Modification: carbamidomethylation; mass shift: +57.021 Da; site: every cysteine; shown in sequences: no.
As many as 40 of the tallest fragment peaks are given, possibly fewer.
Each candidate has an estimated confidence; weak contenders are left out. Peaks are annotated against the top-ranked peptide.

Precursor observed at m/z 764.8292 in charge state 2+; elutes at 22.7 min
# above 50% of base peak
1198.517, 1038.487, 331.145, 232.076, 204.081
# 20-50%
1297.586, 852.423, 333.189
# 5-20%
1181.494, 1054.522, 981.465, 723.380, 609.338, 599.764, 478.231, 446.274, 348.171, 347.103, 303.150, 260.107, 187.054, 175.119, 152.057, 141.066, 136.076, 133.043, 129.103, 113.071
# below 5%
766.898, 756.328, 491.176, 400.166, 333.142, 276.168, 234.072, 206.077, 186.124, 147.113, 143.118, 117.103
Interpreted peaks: 175.119 y1, 276.168 y2, 333.189 y3, 446.274 y4, 609.338 y5, 723.380 y6, 852.423 y7, 981.465 y8, 1038.487 y9, 1198.517 y10, 599.764 y10²⁺, 1297.586 y11, 232.076 b2, 331.145 b3, 491.176 b4, 1181.494 y10-NH3, 133.043 a1, 204.081 a2, 303.150 a3, 260.107 int. VC, 347.103 int. CGE, 136.076 imm Y
Rank 1: CAVCGEENYIGTR
Confidence: 99%
Modified residues: only the fixed ones
Theoretical neutral mass: 1527.6446 Da
Mass error: -0.5 ppm
Intensity explained: 85%
Bond coverage: 11 of 12
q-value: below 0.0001
Measured neutral mass: 1527.644 Da
Order not shown by the fragments: C1-A2

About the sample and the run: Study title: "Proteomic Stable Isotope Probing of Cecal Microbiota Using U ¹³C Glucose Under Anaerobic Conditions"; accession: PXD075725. Recorded for this sample: organism: mouse cecal microbiota; treatment: 100% U-13C glucose labelling; medium: deoxygenated M9 medium with 0.3 g/L sodium thioglycolate; setting: anaerobic incubation. Enzymatic digestion was performed using trypsin. The spectra come from Orbitrap Fusion Lumos, and fragmentation was by HCD.